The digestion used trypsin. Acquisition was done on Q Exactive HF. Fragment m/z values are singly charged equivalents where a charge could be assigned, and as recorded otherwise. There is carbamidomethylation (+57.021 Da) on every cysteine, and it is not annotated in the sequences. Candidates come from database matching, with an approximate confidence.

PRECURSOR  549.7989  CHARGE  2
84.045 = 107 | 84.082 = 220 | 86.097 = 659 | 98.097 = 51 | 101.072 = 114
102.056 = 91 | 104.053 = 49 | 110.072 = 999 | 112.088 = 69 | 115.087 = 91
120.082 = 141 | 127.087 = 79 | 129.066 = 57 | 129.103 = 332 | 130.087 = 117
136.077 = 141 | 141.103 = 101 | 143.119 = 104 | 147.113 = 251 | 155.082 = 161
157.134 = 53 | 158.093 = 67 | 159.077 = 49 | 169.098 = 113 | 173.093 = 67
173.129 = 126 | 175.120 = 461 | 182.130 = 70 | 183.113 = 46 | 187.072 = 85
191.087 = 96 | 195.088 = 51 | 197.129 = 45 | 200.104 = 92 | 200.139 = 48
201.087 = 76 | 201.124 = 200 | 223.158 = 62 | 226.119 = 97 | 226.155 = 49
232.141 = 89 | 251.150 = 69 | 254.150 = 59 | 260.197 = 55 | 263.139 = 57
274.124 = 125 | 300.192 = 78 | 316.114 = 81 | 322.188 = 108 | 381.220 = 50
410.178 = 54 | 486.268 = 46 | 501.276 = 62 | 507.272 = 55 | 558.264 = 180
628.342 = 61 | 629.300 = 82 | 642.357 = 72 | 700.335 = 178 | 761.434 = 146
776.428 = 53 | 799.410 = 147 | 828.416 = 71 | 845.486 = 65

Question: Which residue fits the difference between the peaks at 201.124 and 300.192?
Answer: Here the gap is 99.068, a match for valine (V) with its residue mass of 99.068.

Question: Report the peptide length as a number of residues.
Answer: 12 residues in total.

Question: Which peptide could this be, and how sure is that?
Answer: SLVVAAPGGDGR (confident, 99%)

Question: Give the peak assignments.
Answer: 86.097 (imm(L/I)), 112.088 (imm(R-NH3)), 158.093 (y1-NH3), 173.129 (a2), 175.120 (y1), 183.113 (b2-H2O), 201.124 (b2), 226.119 (internal-APG), 232.141 (y2), 300.192 (b3), 558.264 (y6), 629.300 (y7), 700.335 (y8), 799.410 (y9)

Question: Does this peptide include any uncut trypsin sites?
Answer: Missed cleavages: none.

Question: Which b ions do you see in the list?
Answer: b2 and b3.